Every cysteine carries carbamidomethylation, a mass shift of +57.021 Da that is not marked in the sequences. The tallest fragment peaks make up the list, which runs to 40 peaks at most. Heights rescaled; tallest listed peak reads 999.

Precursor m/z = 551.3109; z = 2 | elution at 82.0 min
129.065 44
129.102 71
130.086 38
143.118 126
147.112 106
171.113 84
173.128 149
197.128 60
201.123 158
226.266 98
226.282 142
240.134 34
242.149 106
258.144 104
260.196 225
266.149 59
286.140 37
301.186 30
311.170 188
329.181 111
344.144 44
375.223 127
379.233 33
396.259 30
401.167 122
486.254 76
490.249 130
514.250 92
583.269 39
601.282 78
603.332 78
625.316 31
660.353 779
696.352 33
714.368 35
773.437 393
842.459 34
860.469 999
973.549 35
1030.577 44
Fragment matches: 147.112 [y1] | 260.196 [y2] | 375.223 [y3] | 490.249 [y4] | 603.332 [y5] | 660.353 [y6] | 773.437 [y7] | 860.469 [y8] | 973.549 [y9] | 1030.577 [y10] | 129.065 [b2] | 242.149 [b3] | 329.181 [b4] | 129.102 [y1-H2O] | 130.086 [y1-NH3] | 842.459 [y8-H2O] | 311.170 [b4-H2O] | 301.186 [a4] | 143.118 [internal-GI-CO] | 171.113 [internal-GI] | 173.128 [internal-IS-CO] | 201.123 [internal-IS] | 240.134 [internal-GIS-H2O] | 258.144 [internal-GIS] | 286.140 [internal-GLD] | 344.144 [internal-LDD] | 401.167 [internal-GLDD]
First choice: AGISLGLDDLK (99%)
Modified residues: none
Monoisotopic mass: 1100.6077 Da
Precursor error: -0.4 ppm
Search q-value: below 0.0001
From protein: DNA-directed RNA polymerase subunit beta'' (rpoC2, Q7PCJ6)
Protein's organism: Chlamydomonas reinhardtii
Measured neutral mass: 1100.607 Da
Residues whose order the peaks leave open: none

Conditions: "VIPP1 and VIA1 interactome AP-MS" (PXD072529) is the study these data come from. Species in the dataset: Synechocystis sp. PCC 6803 and Chlamydomonas reinhardtii. Digitonin lysis, anti-VIPP1 (Protein A Dynabeads) or anti-FLAG M2 immunoprecipitation, SDS-PAGE, in-gel reduction, alkylation and trypsin digestion; nano-LC C18 with Orbitrap Exploris 480 FAIMS DDA or Orbitrap Astral DIA. Sample conditions: extract: co-immunoprecipitation eluate, in-gel trypsin digest. The digestion used trypsin. The fragments were produced by HCD.